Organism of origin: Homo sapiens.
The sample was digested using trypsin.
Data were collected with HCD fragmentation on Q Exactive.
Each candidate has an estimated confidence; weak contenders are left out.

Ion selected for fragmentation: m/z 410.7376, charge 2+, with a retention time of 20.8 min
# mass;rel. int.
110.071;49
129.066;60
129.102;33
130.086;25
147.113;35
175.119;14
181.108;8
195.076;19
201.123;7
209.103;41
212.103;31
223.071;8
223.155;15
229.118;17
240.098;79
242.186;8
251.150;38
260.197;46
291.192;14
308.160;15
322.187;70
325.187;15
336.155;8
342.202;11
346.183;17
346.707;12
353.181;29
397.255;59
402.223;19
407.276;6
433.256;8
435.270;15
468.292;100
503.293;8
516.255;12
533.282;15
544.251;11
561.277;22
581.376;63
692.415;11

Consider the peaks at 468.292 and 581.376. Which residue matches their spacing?
It works out to 113.084, which fits leucine or isoleucine (L/I) (residue mass 113.084).

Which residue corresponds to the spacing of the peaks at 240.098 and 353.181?
Gap: 113.083 | Match: leucine or isoleucine (L/I) | Residue mass: 113.084

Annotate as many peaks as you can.
147.113: y1, 260.197: y2, 397.255: y3, 468.292: y4, 581.376: y5, 291.192: y5²⁺, 240.098: b2, 353.181: b3, 561.277: b5, 129.102: y1-H2O, 130.086: y1-NH3, 242.186: y2-H2O, 346.707: y6-NH3²⁺, 223.071: b2-NH3, 336.155: b3-NH3, 544.251: b5-NH3, 212.103: a2, 325.187: a3, 533.282: a5, 402.223: p-NH3²⁺, 181.108: AH-CO internal, 209.103: AH internal, 223.155: HL-CO internal, 251.150: HL internal, 322.187: LAH internal, 435.270: LAHL internal, 110.071: H immonium

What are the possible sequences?
[Gln->pyro-Glu]-QQLAHLK
Assignment confidence: almost certain, 99%

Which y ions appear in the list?
y1, y2, y3, y4 and y5.

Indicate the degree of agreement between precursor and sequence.
Using the theoretical m/z of 410.7374, one obtains an error of +0.4 ppm.

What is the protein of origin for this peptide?
Nestin (NES, P48681), residues 286 to 292.

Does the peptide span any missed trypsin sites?
Zero missed sites.